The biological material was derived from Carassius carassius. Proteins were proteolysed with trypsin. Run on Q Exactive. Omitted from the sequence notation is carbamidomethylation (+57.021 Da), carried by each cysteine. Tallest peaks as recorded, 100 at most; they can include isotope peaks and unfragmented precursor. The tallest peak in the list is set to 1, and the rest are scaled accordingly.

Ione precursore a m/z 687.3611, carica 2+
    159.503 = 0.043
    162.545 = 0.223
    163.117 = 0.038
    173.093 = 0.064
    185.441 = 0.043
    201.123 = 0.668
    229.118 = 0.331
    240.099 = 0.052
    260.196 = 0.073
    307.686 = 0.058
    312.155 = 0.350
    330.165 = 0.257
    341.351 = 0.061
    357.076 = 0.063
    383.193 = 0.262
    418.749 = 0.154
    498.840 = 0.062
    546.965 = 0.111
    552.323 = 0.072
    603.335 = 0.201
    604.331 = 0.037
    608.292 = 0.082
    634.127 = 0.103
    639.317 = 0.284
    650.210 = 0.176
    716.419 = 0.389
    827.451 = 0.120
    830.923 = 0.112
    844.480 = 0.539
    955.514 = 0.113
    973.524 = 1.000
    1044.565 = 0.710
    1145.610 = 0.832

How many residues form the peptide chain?
The peptide has 12 residues.

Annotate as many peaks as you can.
173.093 (internal-TA); 201.123 (a2); 229.118 (b2); 260.196 (y2); 312.155 (b3-H2O); 330.165 (b3); 383.193 (b4-H2O); 603.335 (y5); 716.419 (y6); 827.451 (y7-NH3); 844.480 (y7); 955.514 (y8-H2O); 973.524 (y8); 1044.565 (y9); 1145.610 (y10)

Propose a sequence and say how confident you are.
DLTAEQLDDILK (0.99)

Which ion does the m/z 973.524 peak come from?
m/z 973.524 is due to y8, that is, the last 8 residues (EQLDDILK), charge 1+.